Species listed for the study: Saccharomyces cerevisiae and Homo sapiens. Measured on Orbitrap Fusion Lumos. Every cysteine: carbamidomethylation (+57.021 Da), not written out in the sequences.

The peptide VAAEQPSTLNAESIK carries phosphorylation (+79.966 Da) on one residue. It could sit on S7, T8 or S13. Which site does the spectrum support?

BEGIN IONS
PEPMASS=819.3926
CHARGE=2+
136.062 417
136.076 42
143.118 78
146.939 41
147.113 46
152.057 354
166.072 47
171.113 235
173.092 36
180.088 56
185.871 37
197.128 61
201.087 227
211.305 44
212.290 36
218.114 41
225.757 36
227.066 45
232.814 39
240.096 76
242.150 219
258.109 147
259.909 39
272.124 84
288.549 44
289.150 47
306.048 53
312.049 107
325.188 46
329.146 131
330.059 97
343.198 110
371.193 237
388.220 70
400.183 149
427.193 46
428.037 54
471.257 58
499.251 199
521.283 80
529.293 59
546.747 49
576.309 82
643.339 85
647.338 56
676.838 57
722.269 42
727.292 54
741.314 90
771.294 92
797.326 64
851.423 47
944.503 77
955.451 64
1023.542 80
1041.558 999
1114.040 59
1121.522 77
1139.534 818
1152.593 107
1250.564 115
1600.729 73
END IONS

Modification at S13 explains y3 at 427.193 and y6 at 741.314; modification at T8 does not. The observation of y3 at 427.193, y6 at 741.314 and y8 at 955.451 is consistent with S13 and inconsistent with S7. Modified at S13: VAAEQPSTLNAES(+79.97)IK.

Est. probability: 0.99
Peak labels:
1041.558  y10-H3PO4
1139.534  y10
371.193  b4
171.113  b2
201.087  internal AE
242.150  b3
499.251  b5
400.183  internal AAEQ
258.109  internal EQ
329.146  internal AEQ
1250.564  y11-NH3
343.198  a4
741.314  y6
643.339  y6-H3PO4
272.124  internal AAE
521.283  y10-H3PO4 2+
143.118  a2
1121.522  y10-H2O
944.503  y9-H3PO4
240.096  internal EQ-H2O
955.451  y8
529.293  y5-H3PO4
471.257  a5
427.193  y3
147.113  y1
173.092  internal AE-CO